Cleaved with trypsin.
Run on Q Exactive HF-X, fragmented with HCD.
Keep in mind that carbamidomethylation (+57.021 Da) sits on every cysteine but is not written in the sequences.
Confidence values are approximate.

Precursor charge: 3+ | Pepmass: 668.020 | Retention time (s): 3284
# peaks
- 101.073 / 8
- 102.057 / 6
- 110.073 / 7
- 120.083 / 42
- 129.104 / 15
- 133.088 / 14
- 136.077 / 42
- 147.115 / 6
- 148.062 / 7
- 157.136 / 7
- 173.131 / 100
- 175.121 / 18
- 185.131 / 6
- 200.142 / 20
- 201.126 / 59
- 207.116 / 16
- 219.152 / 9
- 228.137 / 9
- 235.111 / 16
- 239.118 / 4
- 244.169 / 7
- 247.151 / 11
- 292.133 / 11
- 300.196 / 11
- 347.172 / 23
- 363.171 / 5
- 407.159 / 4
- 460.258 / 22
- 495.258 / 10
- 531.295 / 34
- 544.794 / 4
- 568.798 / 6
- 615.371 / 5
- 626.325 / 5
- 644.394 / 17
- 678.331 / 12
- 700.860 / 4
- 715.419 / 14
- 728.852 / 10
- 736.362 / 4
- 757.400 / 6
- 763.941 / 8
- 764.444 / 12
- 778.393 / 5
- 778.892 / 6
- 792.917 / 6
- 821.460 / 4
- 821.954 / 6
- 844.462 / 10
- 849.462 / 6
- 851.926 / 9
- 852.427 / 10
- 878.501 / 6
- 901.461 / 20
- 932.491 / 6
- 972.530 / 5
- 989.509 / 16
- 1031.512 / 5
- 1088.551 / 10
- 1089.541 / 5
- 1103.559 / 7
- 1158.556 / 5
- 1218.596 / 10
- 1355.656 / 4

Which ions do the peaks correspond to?
175.121 y1 | 347.172 y3 | 460.258 y4 | 531.295 y5 | 715.419 y7 | 844.462 y8 | 972.530 y9 | 1103.559 y10 | 1218.596 y11 | 1355.656 y12 | 678.331 y12++ | 728.852 y13++ | 778.393 y14++ | 851.926 y15++ | 901.461 y16++ | 201.126 b2 | 300.196 b3 | 173.131 a2 | 157.136 int(AL-CO) | 185.131 int(AL) | 239.118 int(TH) | 101.073 imm Q | 102.057 imm E | 110.073 imm H | 120.083 imm F | 778.892 y14++ isotope | 852.427 y15++ isotope

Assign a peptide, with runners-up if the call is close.
  TVVFVTHDMQEALALGDR, probability 0.99

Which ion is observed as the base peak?
Ion a2 is the peak at m/z 173.131: the first 2 residues (TV), charge 1+, minus CO.

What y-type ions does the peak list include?
y1, y3, y4, y5, y7, y8, y9, y10, y11, y12, y13, y14, y15 and y16.

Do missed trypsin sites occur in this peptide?
No site was missed.